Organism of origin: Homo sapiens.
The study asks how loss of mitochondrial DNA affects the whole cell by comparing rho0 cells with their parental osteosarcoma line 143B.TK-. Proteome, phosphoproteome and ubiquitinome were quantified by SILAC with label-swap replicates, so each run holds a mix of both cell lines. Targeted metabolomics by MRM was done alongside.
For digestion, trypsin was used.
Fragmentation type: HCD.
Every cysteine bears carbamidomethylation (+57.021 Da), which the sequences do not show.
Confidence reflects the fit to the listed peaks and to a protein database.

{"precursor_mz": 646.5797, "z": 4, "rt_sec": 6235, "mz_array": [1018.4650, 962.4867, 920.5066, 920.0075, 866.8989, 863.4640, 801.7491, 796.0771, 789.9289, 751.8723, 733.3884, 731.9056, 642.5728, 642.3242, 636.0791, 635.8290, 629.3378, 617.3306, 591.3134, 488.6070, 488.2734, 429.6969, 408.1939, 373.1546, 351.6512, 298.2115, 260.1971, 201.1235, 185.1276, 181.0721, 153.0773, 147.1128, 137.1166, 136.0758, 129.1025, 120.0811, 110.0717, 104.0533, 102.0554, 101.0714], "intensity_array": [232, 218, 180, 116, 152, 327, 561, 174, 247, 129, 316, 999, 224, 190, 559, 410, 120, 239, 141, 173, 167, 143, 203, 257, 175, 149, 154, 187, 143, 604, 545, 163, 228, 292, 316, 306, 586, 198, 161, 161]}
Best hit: (+43.01)-HPDSHQLFIGNLPHEVDKSELK (confidence 90%)
PTMs: carbamylation on the N-terminus | Precursor mass error: +0.8 ppm | Share of listed intensity explained: 53% | Species: Homo sapiens | Order not shown by the fragments: P2-Q6, G10-L12, P13-E20
Marked peaks: 147.1128 y1; 260.1971 y2; 591.3134 y10^2; 733.3884 y13^2; 789.9289 y14^2; 863.4640 y15^2; 920.0075 y16^2; 801.7491 y21^3; 181.0721 b1; 373.1546 b6^2; 429.6969 b7^2; 129.1025 y1-H2O; 153.0773 a1; 642.3242 precursor-NH3^4; 101.0714 immonium Q; 102.0554 immonium E; 110.0717 immonium H; 120.0811 immonium F; 642.5728 precursor-NH3^4 13C; 920.5066 y16^2 13C